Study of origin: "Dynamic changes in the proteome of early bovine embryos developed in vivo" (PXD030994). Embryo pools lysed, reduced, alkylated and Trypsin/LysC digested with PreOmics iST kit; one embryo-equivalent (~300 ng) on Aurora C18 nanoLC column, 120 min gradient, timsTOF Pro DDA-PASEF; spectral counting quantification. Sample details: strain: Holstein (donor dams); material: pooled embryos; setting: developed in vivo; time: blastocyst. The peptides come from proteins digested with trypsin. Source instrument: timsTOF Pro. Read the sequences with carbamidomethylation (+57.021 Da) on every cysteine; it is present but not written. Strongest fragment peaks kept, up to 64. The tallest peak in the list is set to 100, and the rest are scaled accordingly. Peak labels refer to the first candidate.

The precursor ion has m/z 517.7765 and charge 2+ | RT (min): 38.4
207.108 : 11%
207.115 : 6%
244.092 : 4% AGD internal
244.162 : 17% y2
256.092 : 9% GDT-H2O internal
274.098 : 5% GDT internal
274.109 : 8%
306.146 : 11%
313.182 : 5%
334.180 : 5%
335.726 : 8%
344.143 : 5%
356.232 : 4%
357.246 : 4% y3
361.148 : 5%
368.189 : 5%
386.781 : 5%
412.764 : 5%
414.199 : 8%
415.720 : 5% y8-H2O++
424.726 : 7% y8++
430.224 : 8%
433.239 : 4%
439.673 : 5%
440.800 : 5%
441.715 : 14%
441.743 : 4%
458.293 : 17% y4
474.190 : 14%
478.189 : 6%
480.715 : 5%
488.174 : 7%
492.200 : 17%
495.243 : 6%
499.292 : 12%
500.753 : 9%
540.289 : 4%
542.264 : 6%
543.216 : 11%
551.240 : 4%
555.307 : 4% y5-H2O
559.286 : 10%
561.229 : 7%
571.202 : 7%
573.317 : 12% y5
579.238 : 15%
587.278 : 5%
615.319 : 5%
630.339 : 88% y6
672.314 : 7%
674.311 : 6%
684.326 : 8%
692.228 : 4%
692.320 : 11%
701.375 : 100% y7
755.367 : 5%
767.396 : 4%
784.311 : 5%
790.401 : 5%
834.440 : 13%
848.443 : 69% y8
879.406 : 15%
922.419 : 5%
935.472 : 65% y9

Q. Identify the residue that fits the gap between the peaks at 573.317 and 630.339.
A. A gap of 57.022 fits glycine (G), residue mass 57.021.

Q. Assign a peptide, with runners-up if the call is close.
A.
1. VSFAGDTIPK (confidence 99%)

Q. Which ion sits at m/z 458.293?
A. m/z 458.293: y4, the last 4 residues (TIPK), charge 1+.

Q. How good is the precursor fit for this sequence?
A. Calculated m/z: 517.7795; error: -5.8 ppm.

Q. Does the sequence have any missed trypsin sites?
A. No, none.